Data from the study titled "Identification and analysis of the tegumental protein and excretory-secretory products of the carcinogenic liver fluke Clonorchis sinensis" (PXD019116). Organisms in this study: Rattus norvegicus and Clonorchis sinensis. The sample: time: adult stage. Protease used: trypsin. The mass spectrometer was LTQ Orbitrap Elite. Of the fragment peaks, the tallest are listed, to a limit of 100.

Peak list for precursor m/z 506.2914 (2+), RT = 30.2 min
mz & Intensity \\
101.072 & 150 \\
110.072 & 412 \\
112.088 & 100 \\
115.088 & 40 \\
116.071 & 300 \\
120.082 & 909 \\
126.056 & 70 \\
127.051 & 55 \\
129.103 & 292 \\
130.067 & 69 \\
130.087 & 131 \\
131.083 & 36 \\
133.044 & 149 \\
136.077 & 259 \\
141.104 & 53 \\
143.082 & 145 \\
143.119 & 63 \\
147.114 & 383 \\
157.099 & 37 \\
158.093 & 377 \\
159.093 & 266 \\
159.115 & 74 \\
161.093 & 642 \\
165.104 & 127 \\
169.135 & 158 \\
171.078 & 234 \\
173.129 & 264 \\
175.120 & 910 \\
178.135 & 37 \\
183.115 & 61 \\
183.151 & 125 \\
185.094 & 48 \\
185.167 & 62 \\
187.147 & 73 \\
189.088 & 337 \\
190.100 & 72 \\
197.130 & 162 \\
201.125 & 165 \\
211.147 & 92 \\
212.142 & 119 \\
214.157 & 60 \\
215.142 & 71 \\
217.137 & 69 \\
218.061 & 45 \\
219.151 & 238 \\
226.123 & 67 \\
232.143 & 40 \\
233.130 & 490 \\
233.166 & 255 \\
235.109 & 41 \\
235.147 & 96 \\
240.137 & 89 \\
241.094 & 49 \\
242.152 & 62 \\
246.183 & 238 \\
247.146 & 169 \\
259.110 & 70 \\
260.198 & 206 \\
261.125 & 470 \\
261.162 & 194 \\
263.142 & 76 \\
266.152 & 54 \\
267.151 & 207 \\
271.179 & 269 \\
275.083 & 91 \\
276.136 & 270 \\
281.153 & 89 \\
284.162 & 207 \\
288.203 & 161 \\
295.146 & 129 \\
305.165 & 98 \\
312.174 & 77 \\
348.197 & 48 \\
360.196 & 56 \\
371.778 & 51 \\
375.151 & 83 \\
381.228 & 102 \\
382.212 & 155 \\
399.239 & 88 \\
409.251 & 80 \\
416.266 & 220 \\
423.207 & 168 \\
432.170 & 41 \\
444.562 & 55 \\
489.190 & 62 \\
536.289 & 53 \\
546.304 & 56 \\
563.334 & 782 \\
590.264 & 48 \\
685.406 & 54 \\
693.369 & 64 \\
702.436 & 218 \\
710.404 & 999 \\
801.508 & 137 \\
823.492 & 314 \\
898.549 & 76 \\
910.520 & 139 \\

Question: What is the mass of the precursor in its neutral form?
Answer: 1010.568 Da [(m/z − 1.00728) × 2].

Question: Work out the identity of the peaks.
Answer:
| m/z | ion |
|---|---|
| 175.120 | y1 +R |
| 288.203 | y2 +L |
| 416.266 | y3 +Q |
| 563.334 | y4 +F |
| 710.404 | y5 +F |
| 823.492 | y6 +L |
| 910.520 | y7 +S |
| 189.088 | b2 +TS |
| 158.093 | y1-NH3 |
| 271.179 | y2-NH3 |
| 399.239 | y3-NH3 |
| 546.304 | y4-NH3 |
| 171.078 | b2-H2O |
| 284.162 | b3-H2O |
| 161.093 | a2 |
| 423.207 | internal FFQ |
| 536.289 | internal LFFQ |
| 101.072 | imm. Q |
| 112.088 | imm. R-NH3 |
| 120.082 | imm. F |

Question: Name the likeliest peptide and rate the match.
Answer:
1) TSLFFQLR	0.99

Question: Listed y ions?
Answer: y1, y2, y3, y4, y5, y6 and y7.

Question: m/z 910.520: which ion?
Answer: The ion y7 gives the peak at m/z 910.520; it corresponds to the last 7 residues (SLFFQLR), charge 1+.